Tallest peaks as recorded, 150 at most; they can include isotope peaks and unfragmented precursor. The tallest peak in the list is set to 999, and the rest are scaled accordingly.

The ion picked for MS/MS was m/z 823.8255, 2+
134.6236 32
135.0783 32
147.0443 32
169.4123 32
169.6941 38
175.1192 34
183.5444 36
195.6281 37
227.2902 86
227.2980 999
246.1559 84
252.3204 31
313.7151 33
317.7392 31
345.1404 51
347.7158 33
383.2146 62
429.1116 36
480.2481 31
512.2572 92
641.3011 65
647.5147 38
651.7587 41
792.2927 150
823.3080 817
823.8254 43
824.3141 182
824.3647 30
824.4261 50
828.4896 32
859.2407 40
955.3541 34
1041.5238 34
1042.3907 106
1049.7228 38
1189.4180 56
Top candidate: ASADLM[Oxidation]SYC[Trioxidation]EEHAR
Reliability: 0.90
Runners-up: n/a
Modified residues: oxidation on M6 and trioxidation on C9
Elemental formula: C64H99N19O28S2
Matched intensity: 23%
Backbone bonds with an ion: 10 of 13
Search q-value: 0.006
Protein: Guanine nucleotide-binding protein G(I)/G(S)/G(O) subunit gamma-12 (GNG12, Q9UBI6)
Order taken from the database: A1-D4
Peak assignments: [(175.1192, "y1"), (246.1559, "y2"), (345.1404, "b4"), (383.2146, "y3"), (512.2572, "y4"), (641.3011, "y5"), (651.7587, "y10 2+"), (792.2927, "y6"), (823.8254, "p 2+"), (955.3541, "y7"), (1042.3907, "y8"), (1189.4180, "y9")]

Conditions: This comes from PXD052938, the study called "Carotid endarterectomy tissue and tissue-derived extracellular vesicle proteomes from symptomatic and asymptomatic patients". In terms of species, the sample is from Homo sapiens. The peptides come from proteins digested with trypsin. These are HCD spectra acquired on Orbitrap Exploris 480.